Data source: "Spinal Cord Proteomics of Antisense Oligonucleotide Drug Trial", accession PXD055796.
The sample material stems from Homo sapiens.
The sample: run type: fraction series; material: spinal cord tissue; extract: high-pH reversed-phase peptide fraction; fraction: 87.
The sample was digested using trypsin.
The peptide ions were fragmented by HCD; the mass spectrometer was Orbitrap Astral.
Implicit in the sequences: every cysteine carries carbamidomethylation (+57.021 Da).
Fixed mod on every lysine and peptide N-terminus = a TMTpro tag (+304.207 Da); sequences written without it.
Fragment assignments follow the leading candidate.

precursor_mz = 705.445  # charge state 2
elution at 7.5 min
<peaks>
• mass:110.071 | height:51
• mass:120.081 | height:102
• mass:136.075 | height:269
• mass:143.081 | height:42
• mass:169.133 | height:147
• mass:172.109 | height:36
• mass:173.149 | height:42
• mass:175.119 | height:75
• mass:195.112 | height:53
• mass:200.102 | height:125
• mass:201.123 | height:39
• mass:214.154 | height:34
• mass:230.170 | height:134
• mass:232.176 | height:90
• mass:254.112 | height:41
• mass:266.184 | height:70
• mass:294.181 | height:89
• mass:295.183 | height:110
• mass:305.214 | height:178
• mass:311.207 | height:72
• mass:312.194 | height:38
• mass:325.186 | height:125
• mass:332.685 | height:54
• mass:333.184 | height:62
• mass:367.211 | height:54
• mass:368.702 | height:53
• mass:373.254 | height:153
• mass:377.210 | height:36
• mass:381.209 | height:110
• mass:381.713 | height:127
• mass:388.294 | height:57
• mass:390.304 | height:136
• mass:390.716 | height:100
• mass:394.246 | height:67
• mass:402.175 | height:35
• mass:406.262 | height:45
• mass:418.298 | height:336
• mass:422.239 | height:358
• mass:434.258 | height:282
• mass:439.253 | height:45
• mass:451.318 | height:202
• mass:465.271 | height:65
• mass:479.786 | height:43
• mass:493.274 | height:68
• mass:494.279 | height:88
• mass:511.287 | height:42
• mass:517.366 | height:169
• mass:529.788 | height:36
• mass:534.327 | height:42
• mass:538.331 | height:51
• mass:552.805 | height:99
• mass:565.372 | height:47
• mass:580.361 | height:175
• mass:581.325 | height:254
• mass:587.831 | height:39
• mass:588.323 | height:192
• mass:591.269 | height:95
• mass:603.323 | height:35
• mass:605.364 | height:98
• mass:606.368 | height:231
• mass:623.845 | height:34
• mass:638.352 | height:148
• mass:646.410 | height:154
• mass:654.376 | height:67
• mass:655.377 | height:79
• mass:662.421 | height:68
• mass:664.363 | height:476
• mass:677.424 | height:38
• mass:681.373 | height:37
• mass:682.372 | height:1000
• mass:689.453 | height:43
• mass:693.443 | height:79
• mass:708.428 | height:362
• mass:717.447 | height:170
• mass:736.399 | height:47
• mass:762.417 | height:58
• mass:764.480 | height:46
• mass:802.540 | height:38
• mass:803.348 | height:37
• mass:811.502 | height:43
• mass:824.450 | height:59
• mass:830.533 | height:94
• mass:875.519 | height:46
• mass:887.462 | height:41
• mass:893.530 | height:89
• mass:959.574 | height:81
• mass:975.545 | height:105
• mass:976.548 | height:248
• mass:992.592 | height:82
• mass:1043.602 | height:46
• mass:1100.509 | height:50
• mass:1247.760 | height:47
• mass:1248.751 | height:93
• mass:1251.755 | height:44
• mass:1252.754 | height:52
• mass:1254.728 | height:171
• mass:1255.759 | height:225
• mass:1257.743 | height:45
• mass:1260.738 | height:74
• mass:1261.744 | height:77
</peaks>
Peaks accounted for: 451.318 (y1 +K), 580.361 (y2 +E), 693.443 (y3 +I), 764.480 (y4 +A), 893.530 (y5 +E), 992.592 (y6 +V), 418.298 (b1 +L), 517.366 (b2 +V), 646.410 (b3 +E), 717.447 (b4 +A), 830.533 (b5 +I), 959.574 (b6 +E), 875.519 (y5-H2O), 390.304 (a1), 689.453 (a4), 305.214 (tag ion)
Match: LVEAIEK, probability 98%
Elemental formula: C52[13C]14H114N10[15N]4O18 | Calculated monoisotopic mass: 1408.8787 Da | Intensity explained: 19% | Cleavages seen: 6 of 6 | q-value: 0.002 | Measured neutral mass: 1408.875 Da | Stretches of unproven order: none